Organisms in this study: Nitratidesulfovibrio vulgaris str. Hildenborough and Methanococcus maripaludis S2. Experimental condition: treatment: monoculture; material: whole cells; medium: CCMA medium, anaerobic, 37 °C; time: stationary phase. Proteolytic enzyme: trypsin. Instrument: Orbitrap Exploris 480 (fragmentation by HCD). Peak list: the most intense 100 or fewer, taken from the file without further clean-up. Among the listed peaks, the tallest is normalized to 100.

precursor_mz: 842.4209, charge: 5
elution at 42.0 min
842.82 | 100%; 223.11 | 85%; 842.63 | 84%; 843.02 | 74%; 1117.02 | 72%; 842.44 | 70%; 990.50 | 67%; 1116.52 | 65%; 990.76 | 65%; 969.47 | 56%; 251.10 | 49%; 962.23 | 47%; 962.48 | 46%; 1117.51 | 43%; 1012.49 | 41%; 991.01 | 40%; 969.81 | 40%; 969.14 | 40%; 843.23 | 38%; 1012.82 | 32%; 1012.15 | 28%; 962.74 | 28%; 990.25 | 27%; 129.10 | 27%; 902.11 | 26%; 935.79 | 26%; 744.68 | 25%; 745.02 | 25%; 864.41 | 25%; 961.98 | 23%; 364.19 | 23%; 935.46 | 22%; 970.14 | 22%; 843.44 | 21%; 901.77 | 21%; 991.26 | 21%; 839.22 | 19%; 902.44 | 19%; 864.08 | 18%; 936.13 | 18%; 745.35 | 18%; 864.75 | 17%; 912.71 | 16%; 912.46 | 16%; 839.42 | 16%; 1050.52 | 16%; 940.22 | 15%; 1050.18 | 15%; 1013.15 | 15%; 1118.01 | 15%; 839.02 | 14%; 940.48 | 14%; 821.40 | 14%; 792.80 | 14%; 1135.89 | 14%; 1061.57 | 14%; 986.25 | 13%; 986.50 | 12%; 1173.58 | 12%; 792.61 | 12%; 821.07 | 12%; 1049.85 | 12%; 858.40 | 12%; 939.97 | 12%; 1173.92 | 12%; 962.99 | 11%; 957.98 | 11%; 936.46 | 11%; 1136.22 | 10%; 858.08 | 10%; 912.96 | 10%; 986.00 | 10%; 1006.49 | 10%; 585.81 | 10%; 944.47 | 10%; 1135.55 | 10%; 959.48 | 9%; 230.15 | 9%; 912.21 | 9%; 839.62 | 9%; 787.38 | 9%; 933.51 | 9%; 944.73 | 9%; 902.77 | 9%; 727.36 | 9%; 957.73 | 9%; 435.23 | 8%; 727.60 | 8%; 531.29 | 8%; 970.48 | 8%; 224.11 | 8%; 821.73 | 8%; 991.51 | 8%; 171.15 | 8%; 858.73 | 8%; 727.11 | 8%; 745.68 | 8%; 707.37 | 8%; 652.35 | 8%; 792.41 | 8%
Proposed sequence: SYLAQKIEQLETTLETKPMSMDQEKDMIREIESHR
Assignment confidence: confident, 99%
Other possibilities: -
Monoisotopic mass: 4207.0599 Da; Error: +1.9 ppm; Share of listed intensity explained: 48%; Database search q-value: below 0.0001; Protein match: Phosphoserine phosphatase (MMP0542, Q6LZT1); Protein positions: 90-124; Species: Methanococcus maripaludis
Assignments: 585.81: y9++, 707.37: y11++, 1116.52: y18++, 744.68: y18+++, 787.38: y19+++, 821.07: y20+++, 864.08: y21+++, 901.77: y22+++, 935.46: y23+++, 969.14: y24+++, 1012.15: y25+++, 1049.85: y26+++, 1135.55: y28+++, 792.41: y33^5, 251.10: b2, 364.19: b3, 435.23: b4, 933.51: b8, 1061.57: b9, 531.29: b9++, 652.35: b11++, 223.11: a2, 839.02: parent-NH3^5, 230.15: int. TK, 224.11: a2 isotope, 792.61: y33^5 isotope, 792.80: y33^5 2nd isotope, 821.40: y20+++ isotope, 821.73: y20+++ 2nd isotope, 839.22: parent-NH3^5 isotope, 839.42: parent-NH3^5 2nd isotope, 839.62: parent-NH3^5 3rd isotope, 864.41: y21+++ isotope, 864.75: y21+++ 2nd isotope, 902.11: y22+++ isotope, 902.44: y22+++ 2nd isotope, 935.79: y23+++ isotope, 936.13: y23+++ 2nd isotope, 936.46: y23+++ 3rd isotope, 969.47: y24+++ isotope, 969.81: y24+++ 2nd isotope, 970.14: y24+++ 3rd isotope, 1012.49: y25+++ isotope, 1012.82: y25+++ 2nd isotope, 1013.15: y25+++ 3rd isotope, 1050.18: y26+++ isotope, 1050.52: y26+++ 2nd isotope, 1117.02: y18++ isotope, 1135.89: y28+++ isotope, 1136.22: y28+++ 2nd isotope